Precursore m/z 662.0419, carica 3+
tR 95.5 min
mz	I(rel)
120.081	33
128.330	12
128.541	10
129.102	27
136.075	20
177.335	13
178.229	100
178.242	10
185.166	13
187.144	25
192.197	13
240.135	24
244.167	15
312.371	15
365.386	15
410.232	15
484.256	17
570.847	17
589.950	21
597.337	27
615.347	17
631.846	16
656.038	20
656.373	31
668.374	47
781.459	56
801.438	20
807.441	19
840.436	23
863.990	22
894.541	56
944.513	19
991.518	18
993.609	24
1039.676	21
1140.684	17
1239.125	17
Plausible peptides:
* EKDVSLTAFVLIALHEAK (prob. 90%)
Modifications: none; Calculated mass: 1983.1041 Da; Error: -0.1 ppm; Share of listed intensity explained: 49%; Cleavages seen: 8 of 17; Source protein: Complement C3 (C3, Q2UVX4); Taxon: Bos taurus; Precursor neutral mass: 1983.104 Da; Order not shown by the fragments: E1-K2, D3-A8, H15-K18
Fragment assignments:
* 120.081 = imm(F)
* 129.102 = y_1-H2O
* 240.135 = b_2-H2O
* 484.256 = y_4
* 570.847 = y_10 2+
* 597.337 = y_5
* 656.038 = precursor-H2O 3+
* 656.373 = precursor-NH3 3+
* 668.374 = y_6
* 781.459 = y_7
* 863.990 = y_16 2+
* 894.541 = y_8
* 991.518 = b_9
* 993.609 = y_9
* 1140.684 = y_10

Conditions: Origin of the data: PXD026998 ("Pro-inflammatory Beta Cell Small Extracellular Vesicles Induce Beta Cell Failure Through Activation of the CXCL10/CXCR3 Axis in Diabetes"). Material from Mus musculus was analysed. The sample: strain: MIN6; material: small extracellular vesicles from beta cells; treatment: pro-inflammatory cytokines. Protease: trypsin. Data were collected with HCD fragmentation on Orbitrap Fusion Lumos.